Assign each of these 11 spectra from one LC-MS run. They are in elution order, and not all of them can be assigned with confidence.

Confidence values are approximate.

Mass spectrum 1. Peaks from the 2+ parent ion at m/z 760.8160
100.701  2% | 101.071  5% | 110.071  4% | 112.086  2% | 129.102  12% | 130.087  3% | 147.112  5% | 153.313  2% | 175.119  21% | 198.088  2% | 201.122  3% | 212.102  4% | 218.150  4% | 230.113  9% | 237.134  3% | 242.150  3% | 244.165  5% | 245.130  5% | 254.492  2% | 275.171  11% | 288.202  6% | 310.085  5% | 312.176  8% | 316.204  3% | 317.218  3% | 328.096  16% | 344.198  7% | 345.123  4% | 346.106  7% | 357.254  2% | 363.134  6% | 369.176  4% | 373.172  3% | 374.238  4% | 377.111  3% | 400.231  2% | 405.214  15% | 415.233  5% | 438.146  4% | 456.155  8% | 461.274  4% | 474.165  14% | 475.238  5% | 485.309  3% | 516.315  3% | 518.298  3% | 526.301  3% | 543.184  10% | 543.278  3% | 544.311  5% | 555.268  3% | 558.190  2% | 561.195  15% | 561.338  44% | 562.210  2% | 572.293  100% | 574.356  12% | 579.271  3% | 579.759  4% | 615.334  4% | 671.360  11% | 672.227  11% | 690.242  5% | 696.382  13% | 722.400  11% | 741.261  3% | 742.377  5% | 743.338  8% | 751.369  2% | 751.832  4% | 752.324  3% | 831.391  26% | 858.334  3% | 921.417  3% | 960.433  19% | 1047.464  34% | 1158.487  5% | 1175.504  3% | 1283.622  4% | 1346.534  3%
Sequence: C[Pyro-carbamidomethyl]TTQSEC[Carbamidomethyl]VPYHR
ID confidence: favoured, 70%
Alternative assignments: none
Annotated peaks: 101.07 immonium Q | 110.07 immonium H | 112.09 immonium R-NH3 | 175.12 y1 | 212.10 int. TQ-H2O | 230.11 int. TQ | 312.18 y2 | 328.10 b3-H2O | 346.11 b3 | 377.11 int. SEC[Carbamidomethyl] | 456.16 b4-H2O | 474.17 b4 | 475.24 y3 | 543.18 b5-H2O | 555.27 y4-NH3 | 561.20 b5 | 572.29 y4 | 671.36 y5 | 672.23 b6-H2O | 690.24 b6 | 831.39 y6 | 960.43 y7 | 1047.46 y8 | 1158.49 y9-NH3

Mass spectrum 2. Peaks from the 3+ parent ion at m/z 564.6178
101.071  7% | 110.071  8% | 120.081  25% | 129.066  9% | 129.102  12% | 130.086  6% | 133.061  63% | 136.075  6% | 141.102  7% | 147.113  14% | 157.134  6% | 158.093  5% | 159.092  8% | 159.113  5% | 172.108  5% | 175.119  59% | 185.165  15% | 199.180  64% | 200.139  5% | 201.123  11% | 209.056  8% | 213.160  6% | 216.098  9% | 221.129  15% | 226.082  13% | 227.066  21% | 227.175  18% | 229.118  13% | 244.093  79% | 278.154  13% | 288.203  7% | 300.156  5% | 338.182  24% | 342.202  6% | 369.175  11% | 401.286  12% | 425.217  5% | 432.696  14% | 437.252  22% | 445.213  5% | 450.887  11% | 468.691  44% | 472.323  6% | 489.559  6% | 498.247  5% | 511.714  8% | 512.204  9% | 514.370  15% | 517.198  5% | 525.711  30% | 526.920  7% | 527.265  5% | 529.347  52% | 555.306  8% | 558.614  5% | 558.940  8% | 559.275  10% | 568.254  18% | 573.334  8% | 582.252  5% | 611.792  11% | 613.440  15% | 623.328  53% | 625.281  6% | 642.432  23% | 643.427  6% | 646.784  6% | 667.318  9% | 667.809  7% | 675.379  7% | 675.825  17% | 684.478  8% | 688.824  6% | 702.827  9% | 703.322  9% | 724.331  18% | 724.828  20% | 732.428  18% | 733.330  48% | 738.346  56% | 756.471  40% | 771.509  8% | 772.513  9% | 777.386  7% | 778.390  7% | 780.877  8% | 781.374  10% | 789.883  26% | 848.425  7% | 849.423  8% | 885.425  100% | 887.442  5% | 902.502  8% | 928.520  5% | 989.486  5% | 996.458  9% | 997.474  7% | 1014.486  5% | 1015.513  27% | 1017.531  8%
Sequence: LLDQGQAGDNIGALIR, carrying a calcium ion in place of two protons (+37.947 Da) at an undetermined site
ID confidence: probable, 90%
Alternative assignments: none
Annotated peaks: 101.07 immonium Q | 158.09 y1-NH3 | 175.12 y1 | 199.18 a2 | 227.18 b2 | 288.20 y2 | 342.20 b3 | 401.29 y3 | 450.89 y13+++ | 472.32 y4 | 526.92 y15+++ | 529.35 y5 | 558.61 precursor-H2O+++ | 558.94 precursor-NH3+++ | 559.28 precursor-NH3+++ M+1 | 611.79 y12++ | 642.43 y6 | 667.32 y13-NH3++ | 675.83 y13++ | 724.33 y14-H2O++ | 724.83 y14-NH3++ | 756.47 y7 | 780.88 y15-H2O++ | 781.37 y15-NH3++ | 789.88 y15++

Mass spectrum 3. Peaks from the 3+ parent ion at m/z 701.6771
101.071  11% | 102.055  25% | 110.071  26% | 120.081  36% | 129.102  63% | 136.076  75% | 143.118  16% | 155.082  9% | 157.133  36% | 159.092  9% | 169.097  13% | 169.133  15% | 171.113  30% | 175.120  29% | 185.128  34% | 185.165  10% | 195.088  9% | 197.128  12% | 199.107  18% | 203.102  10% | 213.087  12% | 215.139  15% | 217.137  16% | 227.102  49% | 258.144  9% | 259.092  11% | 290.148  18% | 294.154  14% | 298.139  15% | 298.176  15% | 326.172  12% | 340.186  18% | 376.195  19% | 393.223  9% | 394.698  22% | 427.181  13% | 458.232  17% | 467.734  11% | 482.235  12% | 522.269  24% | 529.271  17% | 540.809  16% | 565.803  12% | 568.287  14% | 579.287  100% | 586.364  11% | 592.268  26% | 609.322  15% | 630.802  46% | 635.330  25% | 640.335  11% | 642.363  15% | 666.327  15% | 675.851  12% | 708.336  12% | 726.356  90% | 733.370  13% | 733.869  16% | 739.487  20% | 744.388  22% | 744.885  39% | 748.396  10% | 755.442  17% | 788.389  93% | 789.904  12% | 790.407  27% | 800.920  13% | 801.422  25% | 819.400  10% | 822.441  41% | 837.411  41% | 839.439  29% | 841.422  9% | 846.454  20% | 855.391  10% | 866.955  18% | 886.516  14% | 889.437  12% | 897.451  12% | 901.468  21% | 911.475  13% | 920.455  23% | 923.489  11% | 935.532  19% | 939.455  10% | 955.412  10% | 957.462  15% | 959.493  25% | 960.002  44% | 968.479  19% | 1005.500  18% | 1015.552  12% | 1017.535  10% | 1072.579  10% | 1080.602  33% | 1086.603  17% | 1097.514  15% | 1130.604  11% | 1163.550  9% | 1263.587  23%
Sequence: GHVVEISDPAEEIFPYSGR at M+1
ID confidence: secure, 99%
Alternative assignments: none
Molecular formula: C94H140N24O31 | Cleavages seen: 13 of 18 | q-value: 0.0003
Annotated peaks: 102.06 immonium E | 110.07 immonium H | 120.08 immonium F | 136.08 immonium Y | 175.12 y1 | 195.09 b2 | 290.15 y5++ | 294.15 b3 | 298.14 int. PAE | 393.22 b4 | 427.18 int. PAEE | 467.73 b9++ | 482.24 y4 | 522.27 b5 | 579.29 y5 | 708.34 y6-H2O | 726.36 y6 | 819.40 b8-H2O | 837.41 b8 | 839.44 y7 | 968.48 y8 | 1005.50 b10 | 1097.51 y9 | 1263.59 b12

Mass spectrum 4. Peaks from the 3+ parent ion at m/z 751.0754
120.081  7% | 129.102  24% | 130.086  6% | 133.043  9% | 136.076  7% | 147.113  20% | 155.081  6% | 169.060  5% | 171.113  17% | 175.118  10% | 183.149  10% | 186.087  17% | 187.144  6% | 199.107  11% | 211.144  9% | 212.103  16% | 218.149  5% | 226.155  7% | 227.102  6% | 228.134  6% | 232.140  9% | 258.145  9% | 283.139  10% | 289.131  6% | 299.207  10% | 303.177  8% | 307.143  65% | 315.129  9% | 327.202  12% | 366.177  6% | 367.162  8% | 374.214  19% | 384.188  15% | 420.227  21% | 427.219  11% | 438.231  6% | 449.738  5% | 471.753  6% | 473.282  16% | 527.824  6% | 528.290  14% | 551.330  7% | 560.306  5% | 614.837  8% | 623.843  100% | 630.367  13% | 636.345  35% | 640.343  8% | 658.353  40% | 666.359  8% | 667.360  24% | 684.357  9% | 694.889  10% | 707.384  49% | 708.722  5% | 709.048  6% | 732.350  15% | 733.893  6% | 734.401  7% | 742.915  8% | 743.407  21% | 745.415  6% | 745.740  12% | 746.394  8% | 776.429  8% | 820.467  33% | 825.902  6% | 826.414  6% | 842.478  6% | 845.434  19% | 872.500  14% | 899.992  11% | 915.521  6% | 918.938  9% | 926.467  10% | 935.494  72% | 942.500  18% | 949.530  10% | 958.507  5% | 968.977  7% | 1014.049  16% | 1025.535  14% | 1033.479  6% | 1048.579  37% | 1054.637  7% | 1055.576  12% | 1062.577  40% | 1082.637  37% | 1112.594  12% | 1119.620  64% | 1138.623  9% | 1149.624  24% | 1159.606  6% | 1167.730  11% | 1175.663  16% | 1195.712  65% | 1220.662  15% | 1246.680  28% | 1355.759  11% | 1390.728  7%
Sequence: VGNGLDRDVVLGPLIDDNAVAK at M+1
ID confidence: probable, 90%
Alternative assignments: none
Molecular formula: C97H164N28O33 | Cleavages seen: 8 of 21 | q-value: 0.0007
Annotated peaks: 129.10 a2 | 130.09 y1-NH3 | 147.11 y1 | 218.15 y2 | 299.21 y3-H2O | 528.29 y10++ | 732.35 y7 | 845.43 y8 | 926.47 b9 | 1025.54 b10 | 1055.58 y10 | 1112.59 y11 | 1138.62 b11

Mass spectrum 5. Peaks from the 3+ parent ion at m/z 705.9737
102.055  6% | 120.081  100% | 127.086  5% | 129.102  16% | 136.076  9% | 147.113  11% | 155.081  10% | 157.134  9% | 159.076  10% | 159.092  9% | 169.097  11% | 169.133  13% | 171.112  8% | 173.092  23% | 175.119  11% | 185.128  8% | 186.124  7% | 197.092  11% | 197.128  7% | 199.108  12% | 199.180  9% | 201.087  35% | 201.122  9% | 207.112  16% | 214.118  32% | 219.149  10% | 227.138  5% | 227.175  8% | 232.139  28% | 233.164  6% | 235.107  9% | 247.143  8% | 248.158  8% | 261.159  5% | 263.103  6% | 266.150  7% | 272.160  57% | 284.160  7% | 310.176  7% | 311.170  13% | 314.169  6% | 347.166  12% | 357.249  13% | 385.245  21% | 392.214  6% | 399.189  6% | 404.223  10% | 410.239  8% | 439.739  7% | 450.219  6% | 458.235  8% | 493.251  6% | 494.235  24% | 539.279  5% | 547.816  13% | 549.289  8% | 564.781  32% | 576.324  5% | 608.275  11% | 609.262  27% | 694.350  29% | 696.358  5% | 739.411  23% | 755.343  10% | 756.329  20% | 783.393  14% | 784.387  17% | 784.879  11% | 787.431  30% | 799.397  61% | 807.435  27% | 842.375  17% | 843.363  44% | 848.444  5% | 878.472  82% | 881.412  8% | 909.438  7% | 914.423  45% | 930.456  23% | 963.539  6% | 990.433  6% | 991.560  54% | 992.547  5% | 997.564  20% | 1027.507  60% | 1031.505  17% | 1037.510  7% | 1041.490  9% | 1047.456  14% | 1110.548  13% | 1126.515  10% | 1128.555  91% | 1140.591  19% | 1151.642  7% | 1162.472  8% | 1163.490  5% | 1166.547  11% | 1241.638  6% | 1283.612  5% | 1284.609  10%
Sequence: VNPVSDNNNDGFSFDFN[Deamidated]GR
ID confidence: secure, 99%
Alternative assignments: none
Molecular formula: C90H126N26O34 | Precursor error: +3.0 ppm | Cleavages seen: 13 of 18 | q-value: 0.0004
Annotated peaks: 120.08 immonium F | 175.12 y1 | 186.12 a2 | 197.09 b2-NH3 | 214.12 b2 | 232.14 y2 | 266.15 int. PVS-H2O | 284.16 int. PVS | 311.17 b3 | 347.17 y3 | 399.19 int. PVSD | 410.24 b4 | 494.24 y4 | 609.26 y5 | 756.33 y6 | 843.36 y7 | 990.43 y8 | 1047.46 y9 | 1162.47 y10

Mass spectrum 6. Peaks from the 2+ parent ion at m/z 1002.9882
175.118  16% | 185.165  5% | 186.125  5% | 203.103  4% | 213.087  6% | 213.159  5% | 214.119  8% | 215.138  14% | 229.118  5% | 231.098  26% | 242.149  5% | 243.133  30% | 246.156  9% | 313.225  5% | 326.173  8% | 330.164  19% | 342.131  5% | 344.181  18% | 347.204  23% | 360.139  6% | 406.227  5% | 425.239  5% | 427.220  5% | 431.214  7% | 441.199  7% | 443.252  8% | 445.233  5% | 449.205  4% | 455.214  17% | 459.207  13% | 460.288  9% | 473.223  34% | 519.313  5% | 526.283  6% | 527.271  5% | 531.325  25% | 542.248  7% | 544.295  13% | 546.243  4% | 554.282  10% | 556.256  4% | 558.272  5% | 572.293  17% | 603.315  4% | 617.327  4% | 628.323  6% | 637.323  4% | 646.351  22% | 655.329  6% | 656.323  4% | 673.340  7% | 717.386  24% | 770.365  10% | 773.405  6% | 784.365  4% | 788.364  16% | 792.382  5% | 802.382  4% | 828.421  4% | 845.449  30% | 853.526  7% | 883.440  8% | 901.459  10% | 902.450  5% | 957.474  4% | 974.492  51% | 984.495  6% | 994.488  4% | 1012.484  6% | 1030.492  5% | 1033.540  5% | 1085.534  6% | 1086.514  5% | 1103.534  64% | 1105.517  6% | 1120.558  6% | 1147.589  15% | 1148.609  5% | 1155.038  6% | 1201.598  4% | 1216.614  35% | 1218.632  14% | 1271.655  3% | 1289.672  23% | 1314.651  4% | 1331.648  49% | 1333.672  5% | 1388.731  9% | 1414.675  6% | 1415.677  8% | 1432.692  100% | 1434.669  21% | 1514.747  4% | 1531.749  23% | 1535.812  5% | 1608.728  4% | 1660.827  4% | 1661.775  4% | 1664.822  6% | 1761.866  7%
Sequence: LETEVTDLEEQADALTAR at M+1
ID confidence: secure, 99%
Alternative assignments: none
Molecular formula: C83H138N22O35 | Cleavages seen: 16 of 17 | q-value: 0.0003
Annotated peaks: 175.12 y1 | 203.10 int. ET-CO | 213.09 int. ET-H2O | 215.14 a2 | 229.12 int. EV | 231.10 int. ET | 243.13 b2 | 246.16 y2 | 326.17 b3-H2O | 330.16 int. TEV | 342.13 int. ETE-H2O | 344.18 b3 | 347.20 y3 | 360.14 int. ETE | 431.21 int. TEVT | 445.23 a4 | 455.21 b4-H2O | 459.21 int. ETEV | 460.29 y4 | 473.22 b4 | 531.33 y5 | 544.30 a5 | 554.28 b5-H2O | 572.29 b5 | 646.35 y6 | 655.33 b6-H2O | 673.34 b6 | 717.39 y7 | 770.37 b7-H2O | 788.36 b7 | 828.42 y8-NH3 | 845.45 y8 | 883.44 b8-H2O | 901.46 b8 | 957.47 y9-NH3 | 974.49 y9 | 1012.48 b9-H2O | 1030.49 b9 | 1085.53 y10-H2O | 1086.51 y10-NH3 | 1103.53 y10 | 1216.61 y11 | 1331.65 y12 | 1414.68 y13-H2O | 1415.68 y13-NH3 | 1432.69 y13 | 1514.75 y14-NH3 | 1531.75 y14 | 1761.87 y16

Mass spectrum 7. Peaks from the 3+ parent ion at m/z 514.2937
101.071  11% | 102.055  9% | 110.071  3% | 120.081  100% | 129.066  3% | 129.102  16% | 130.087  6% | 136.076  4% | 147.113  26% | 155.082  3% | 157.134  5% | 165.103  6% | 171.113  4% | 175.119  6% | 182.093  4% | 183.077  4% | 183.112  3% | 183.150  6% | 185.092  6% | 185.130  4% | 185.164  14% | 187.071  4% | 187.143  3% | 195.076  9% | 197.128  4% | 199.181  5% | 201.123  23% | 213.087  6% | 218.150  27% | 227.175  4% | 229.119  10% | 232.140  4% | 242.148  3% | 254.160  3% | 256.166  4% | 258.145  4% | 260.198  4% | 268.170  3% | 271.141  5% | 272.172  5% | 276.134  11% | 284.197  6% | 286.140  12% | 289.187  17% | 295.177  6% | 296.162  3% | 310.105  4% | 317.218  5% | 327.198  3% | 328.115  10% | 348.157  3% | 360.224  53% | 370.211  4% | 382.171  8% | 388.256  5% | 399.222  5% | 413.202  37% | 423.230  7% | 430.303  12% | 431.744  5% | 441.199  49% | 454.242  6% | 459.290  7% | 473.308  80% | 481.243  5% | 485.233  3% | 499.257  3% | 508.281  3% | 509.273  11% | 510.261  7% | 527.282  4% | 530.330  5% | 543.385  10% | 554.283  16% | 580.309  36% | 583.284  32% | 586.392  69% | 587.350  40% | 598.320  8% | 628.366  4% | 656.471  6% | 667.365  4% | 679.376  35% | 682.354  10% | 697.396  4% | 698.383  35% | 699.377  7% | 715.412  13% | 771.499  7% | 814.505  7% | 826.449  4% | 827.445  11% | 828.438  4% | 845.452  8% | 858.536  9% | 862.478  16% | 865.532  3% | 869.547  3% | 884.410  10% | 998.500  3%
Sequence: RPEAEVSDLLGLLK at M+1
ID confidence: probable, 90%
Alternative assignments: none
Molecular formula: C68H118N18O22 | Cleavages seen: 11 of 13 | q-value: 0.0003
Annotated peaks: 102.06 immonium E | 129.10 y1-H2O | 130.09 y1-NH3 | 147.11 y1 | 187.14 y3++ | 254.16 b2 | 260.20 y2 | 430.30 y4 | 454.24 b4 | 499.26 b9++ | 508.28 precursor-NH3+++ | 543.39 y5 | 583.28 b5 | 656.47 y6 | 682.35 b6 | 697.40 b13++ | 771.50 y7 | 858.54 y8 | 884.41 b8

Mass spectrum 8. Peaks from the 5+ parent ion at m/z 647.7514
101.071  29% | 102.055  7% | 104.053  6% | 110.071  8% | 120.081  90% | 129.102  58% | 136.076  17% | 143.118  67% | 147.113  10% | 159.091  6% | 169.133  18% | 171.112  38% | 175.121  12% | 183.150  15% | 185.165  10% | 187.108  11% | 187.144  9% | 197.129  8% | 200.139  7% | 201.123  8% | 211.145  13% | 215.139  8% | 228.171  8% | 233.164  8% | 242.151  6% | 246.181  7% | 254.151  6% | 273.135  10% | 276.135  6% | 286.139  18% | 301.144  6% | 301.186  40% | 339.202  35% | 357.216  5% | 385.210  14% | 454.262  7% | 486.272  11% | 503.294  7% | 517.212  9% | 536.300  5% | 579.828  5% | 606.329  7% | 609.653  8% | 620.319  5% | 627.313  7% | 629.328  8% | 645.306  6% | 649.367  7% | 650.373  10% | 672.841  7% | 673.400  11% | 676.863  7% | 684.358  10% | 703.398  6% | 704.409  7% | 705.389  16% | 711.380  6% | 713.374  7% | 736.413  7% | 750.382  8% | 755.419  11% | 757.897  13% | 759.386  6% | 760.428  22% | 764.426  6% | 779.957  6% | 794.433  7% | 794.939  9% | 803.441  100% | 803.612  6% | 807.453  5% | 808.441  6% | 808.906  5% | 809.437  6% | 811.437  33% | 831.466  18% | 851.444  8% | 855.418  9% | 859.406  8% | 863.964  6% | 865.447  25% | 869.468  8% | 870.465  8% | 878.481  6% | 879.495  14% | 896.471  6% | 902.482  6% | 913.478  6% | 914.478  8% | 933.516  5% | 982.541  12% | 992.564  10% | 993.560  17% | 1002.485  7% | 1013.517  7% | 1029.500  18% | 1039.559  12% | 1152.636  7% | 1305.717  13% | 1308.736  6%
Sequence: AVDVKPGNTM[Oxidation]PLQFIPVGSIIHNVEMKPGK at M+2
ID confidence: probable, 90%
Alternative assignments: none
Molecular formula: C145H238N38O41S2 | Cleavages seen: 14 of 29 | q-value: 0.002
Annotated peaks: 101.07 immonium Q | 102.06 immonium E | 104.05 immonium M | 110.07 immonium H | 120.08 immonium F | 129.10 y1-H2O | 143.12 a2 | 147.11 y1 | 169.13 int. PV-CO | 171.11 b2 | 183.15 int. PL-CO | 187.11 y2-NH3 | 197.13 int. PV | 201.12 int. SI | 211.15 int. PL | 228.17 int. VK | 242.15 int. LQ | 254.15 int. PVG | 276.14 int. QF | 286.14 b3 | 301.19 y3 | 339.20 int. PLQ | 385.21 b4 | 454.26 int. PVGSI | 486.27 int. PLQF | 620.32 b12++ | 649.37 b7-H2O | 650.37 b7-H2O M+1 | 676.86 y12++ | 684.36 b13++ | 705.39 y13++ | 757.90 b14++ | 794.43 y15-H2O++ | 794.94 y15-NH3++ | 803.44 y15++ | 865.45 b9-NH3 | 902.48 y8 | 933.52 y17++ | 1029.50 b10 | 1152.64 y10

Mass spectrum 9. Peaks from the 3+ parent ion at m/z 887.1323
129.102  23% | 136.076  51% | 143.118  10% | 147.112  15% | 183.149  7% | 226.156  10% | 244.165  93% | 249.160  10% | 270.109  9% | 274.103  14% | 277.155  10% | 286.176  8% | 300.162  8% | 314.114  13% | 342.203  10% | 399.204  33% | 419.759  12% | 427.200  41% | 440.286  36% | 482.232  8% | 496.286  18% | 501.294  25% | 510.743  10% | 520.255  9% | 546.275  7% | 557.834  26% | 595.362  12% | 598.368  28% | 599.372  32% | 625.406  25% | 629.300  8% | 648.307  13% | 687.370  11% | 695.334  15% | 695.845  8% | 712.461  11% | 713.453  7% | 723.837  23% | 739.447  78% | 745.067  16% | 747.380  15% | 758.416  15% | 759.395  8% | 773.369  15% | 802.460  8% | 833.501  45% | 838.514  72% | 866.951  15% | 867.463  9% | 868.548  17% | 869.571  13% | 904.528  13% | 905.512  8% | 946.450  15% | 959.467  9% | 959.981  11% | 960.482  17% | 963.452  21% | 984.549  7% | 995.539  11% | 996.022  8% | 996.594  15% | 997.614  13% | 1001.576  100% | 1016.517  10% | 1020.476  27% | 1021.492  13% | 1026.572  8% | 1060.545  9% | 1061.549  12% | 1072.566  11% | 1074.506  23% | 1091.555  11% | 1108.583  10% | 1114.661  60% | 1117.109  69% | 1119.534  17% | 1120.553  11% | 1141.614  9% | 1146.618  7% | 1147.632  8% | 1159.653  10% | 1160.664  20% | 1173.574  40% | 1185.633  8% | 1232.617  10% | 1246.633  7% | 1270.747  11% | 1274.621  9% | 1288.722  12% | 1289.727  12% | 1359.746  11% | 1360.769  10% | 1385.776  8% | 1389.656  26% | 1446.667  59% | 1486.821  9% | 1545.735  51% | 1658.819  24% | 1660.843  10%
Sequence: C[Pyro-carbamidomethyl]IGLPGDHIQVTDGVLYVNGKPVPK
ID confidence: favoured, 70%
Alternative assignments: none
Annotated peaks: 129.10 y1-H2O | 136.08 immonium Y | 147.11 y1 | 226.16 y2-H2O | 244.17 y2 | 249.16 int. LY-CO | 270.11 int. PGD | 274.10 int. TDG | 277.16 int. LY | 314.11 b3 | 399.20 a4 | 419.76 y8++ | 427.20 b4 | 440.29 y4 | 501.29 y9++ | 557.83 y10++ | 625.41 y6 | 629.30 b12-NH3++ | 648.31 int. PGDHIQ | 695.33 b13++ | 723.84 b14++ | 739.45 y7 | 773.37 b15++ | 838.51 y8 | 905.51 y17-NH3++ | 946.45 b9 | 984.55 y9-NH3 | 1001.58 y9 | 1074.51 b10 | 1108.58 y21-NH3++ | 1114.66 y10 | 1117.11 y21++ | 1173.57 b11 | 1270.75 y12 | 1274.62 b12 | 1385.78 y13 | 1389.66 b13 | 1446.67 b14 | 1486.82 y14 | 1545.74 b15 | 1658.82 b16

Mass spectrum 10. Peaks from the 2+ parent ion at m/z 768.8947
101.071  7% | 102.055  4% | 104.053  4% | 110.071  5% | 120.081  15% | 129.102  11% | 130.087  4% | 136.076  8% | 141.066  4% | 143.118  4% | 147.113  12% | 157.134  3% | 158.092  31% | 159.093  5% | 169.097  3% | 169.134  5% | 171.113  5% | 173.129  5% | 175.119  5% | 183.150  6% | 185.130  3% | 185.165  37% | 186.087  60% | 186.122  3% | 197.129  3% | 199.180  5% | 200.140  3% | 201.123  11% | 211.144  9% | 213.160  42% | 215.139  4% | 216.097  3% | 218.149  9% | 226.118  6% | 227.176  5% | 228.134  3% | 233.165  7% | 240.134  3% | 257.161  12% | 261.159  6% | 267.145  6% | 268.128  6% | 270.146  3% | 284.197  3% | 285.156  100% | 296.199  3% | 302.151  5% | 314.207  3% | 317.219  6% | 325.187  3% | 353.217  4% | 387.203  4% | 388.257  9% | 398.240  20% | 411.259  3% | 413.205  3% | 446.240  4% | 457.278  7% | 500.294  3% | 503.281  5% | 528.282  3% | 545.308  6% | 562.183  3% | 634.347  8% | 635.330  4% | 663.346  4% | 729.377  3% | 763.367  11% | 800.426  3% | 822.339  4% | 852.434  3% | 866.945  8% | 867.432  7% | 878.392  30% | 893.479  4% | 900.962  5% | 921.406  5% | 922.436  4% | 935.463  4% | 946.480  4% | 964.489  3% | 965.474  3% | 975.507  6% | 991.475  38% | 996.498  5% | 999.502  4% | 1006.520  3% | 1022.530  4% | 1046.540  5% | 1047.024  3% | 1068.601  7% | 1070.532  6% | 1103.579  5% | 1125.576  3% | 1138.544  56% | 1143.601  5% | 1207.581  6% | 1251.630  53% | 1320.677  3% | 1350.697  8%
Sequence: NAVLFLDEMDAVAK at M+1
ID confidence: secure, 99%
Alternative assignments: none
Molecular formula: C68H110N16O22S | Cleavages seen: 11 of 13 | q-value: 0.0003
Annotated peaks: 102.06 immonium E | 104.05 immonium M | 120.08 immonium F | 129.10 y1-H2O | 130.09 y1-NH3 | 143.12 int. AV-CO | 147.11 y1 | 158.09 a2 | 171.11 int. AV | 185.17 int. VL-CO | 186.09 b2 | 200.14 y2-H2O | 201.12 y2-NH3 | 213.16 int. VL | 218.15 y2 | 233.17 int. LF-CO | 257.16 a3 | 261.16 int. LF | 267.15 b3-H2O | 268.13 b3-NH3 | 284.20 int. AVL | 285.16 b3 | 317.22 y3 | 388.26 y4 | 398.24 b4 | 503.28 y5 | 528.28 b5-NH3 | 545.31 b5 | 763.37 y7 | 878.39 y8 | 991.48 y9 | 1138.54 y10 | 1251.63 y11 | 1350.70 y12

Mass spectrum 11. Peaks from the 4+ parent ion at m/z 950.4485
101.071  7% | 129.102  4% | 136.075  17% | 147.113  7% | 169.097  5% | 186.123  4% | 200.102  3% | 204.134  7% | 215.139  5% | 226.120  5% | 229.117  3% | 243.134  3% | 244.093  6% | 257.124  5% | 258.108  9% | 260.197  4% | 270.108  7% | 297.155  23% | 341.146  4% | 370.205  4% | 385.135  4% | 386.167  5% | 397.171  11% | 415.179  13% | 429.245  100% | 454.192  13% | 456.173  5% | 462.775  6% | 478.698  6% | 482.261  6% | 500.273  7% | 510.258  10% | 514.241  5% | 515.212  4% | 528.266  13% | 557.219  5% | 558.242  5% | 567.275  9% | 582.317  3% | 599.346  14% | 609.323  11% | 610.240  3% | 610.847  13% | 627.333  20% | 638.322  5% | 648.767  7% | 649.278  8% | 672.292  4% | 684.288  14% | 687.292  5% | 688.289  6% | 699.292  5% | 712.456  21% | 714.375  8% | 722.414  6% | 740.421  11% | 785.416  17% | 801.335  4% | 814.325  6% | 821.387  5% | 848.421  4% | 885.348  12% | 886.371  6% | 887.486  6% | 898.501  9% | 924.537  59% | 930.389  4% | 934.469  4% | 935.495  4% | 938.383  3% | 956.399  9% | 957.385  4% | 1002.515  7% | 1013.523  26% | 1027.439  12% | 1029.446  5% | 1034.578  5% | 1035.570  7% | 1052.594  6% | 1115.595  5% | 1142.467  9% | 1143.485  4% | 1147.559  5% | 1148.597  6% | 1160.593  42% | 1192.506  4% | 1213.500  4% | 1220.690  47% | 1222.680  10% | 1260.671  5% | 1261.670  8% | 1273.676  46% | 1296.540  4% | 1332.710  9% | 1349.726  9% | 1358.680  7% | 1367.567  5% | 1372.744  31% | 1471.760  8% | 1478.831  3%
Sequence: N[Deamidated]GPDATAADAAADATAYVENETAQQEPAQPDPIELLK at M+2
ID confidence: probable, 90%
Alternative assignments: none
Molecular formula: C161H250N42O64 | Cleavages seen: 18 of 36
Annotated peaks: 101.07 immonium Q | 129.10 y1-H2O | 136.08 immonium Y | 147.11 y1 | 258.11 int. AAD | 260.20 y2 | 270.11 b3 | 297.16 int. PAQ | 341.15 int. QPD | 385.14 b4 | 386.17 int. QQE | 456.17 b5 | 462.78 y8++ | 557.22 b6 | 610.24 b7-H2O | 610.85 y11++ | 699.29 b8 | 712.46 y6 | 814.33 b9 | 885.35 b10 | 924.54 y8 | 938.38 b11-H2O | 956.40 b11 | 1002.52 y18-NH3++ | 1027.44 b12 | 1034.58 y9-H2O | 1035.57 y9-NH3 | 1052.59 y9 | 1142.47 b13 | 1213.50 b14 | 1220.69 y11 | 1296.54 b15-H2O | 1332.71 y12-NH3 | 1349.73 y12 | 1367.57 b16-H2O

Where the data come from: Proteins were cut into peptides with trypsin. Instrument used: Orbitrap Exploris 480. Fragmentation used: HCD.